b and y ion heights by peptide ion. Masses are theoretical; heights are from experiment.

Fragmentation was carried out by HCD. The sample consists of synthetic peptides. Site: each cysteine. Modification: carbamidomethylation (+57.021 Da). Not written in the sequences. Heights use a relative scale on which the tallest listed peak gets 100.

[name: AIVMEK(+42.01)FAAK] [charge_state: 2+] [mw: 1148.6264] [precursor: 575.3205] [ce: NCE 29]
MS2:
147.113	8 y1
185.128	67 b2
218.150	7 y2
284.197	24 b3
289.187	8 y3
415.237	2 b4
433.726	15 y7++
436.255	8 y4
483.260	18 y8++
606.361	20 y5
735.404	54 y6
866.444	100 y7
965.512	62 y8

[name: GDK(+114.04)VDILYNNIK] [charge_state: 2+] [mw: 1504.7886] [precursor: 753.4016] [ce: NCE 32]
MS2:
147.113	20 y1
260.197	21 y2
374.240	17 y3
415.194	52 b3
488.283	20 y4
514.262	20 b4
651.346	36 y5
667.377	9 y10++
742.373	11 b6
764.430	54 y6
877.514	15 y7
992.541	100 y8
1091.609	58 y9

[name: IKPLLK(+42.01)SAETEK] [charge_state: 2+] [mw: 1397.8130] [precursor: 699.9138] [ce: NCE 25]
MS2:
147.113	2 y1
242.186	24 b2
377.203	2 y3
579.324	100 y10++
643.372	10 y11++
664.315	5 y6
735.513	2 b6
834.420	6 y7
947.504	6 y8
1022.624	2 b9
1060.589	3 y9
1157.641	78 y10